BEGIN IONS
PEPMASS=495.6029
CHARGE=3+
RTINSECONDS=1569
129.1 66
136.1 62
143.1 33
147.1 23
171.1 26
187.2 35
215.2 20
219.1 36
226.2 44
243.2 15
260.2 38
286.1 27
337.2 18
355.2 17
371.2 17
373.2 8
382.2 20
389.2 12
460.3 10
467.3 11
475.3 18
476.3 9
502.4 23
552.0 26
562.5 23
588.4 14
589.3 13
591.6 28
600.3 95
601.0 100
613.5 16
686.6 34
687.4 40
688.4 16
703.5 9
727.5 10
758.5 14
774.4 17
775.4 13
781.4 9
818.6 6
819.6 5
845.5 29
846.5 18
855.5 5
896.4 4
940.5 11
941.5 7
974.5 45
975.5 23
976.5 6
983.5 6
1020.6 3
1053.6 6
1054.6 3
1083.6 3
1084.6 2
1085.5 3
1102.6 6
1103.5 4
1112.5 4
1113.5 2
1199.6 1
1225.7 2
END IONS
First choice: LGDPKESAGQLELK
Confidence: 99%
Other possibilities: -
Modifications: none
Molecular formula: C64H109N17O23
Monoisotopic mass: 1483.7882 Da
Mass error: -0.9 ppm
Intensity explained: 54%
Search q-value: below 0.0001
Order not fixed by the main ion series: none
Assignments: 147.1 (y1) | 260.2 (y2) | 389.2 (y3) | 502.4 (y4) | 687.4 (y6) | 758.5 (y7) | 845.5 (y8) | 974.5 (y9) | 1102.6 (y10) | 552.0 (y10(2+)) | 1199.6 (y11) | 600.3 (y11(2+)) | 686.6 (y13(2+)) | 171.1 (b2) | 286.1 (b3) | 727.5 (b7) | 855.5 (b9) | 983.5 (b10) | 1225.7 (b12) | 613.5 (b12(2+)) | 129.1 (y1-H2O) | 243.2 (y2-NH3) | 1085.5 (y10-NH3) | 781.4 (b8-NH3) | 143.1 (a2) | 355.2 (a4 or b7-H2O(2+)) | 688.4 (y6 isotope) | 846.5 (y8 isotope) | 975.5 (y9 isotope) | 1103.5 (y10 isotope)

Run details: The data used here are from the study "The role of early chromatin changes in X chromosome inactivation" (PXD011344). Species of origin: Mus musculus. Experimental condition: strain: TX1072 female embryonic stem cell line or derived clone; material: embryonic stem cell nuclear extract; extract: anti-FLAG immunoprecipitation, on-bead digest. Proteolytic enzyme: trypsin. The instrument in this experiment was Orbitrap Fusion; ions were fragmented by HCD. Fragment masses are of low resolution, good to about 0.5 m/z.